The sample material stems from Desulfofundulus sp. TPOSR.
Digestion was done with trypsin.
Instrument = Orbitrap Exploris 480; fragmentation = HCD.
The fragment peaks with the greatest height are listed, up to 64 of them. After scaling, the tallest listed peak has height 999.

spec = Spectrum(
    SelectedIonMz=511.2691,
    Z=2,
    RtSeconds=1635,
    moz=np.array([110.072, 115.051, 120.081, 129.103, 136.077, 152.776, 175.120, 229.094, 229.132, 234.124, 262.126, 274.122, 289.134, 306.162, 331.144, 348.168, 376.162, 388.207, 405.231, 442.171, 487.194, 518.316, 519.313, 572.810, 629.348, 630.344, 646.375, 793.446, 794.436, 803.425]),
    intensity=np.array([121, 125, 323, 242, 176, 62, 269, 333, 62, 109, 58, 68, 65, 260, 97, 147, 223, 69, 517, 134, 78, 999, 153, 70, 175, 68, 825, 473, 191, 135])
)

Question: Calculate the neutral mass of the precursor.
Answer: It comes to 1020.524 Da, via (m/z − 1.00728) × 2.

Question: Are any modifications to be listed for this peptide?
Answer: No modifications to list.

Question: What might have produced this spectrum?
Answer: GGNFQLVMR (confidence 99%)

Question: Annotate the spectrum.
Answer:
115.05 b2
120.08 imm F
175.12 y1
229.09 b3
289.13 y2-NH3
306.16 y2
348.17 a4
376.16 b4
388.21 y3-NH3
405.23 y3
487.19 b5-NH3
518.32 y4
629.35 y5-NH3
646.38 y5
793.45 y6

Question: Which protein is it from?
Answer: UPF0251 protein SAMN02745219_01049 (SAMN02745219_01049, A0A1M6DY21, Desulfofundulus thermosubterraneus), residues 91 to 99.

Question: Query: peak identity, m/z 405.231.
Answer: m/z 405.231: y3, the last 3 residues (VMR), charge 1+.

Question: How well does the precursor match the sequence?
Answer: m/z calculated: 511.2660. Resulting error: +6.0 ppm.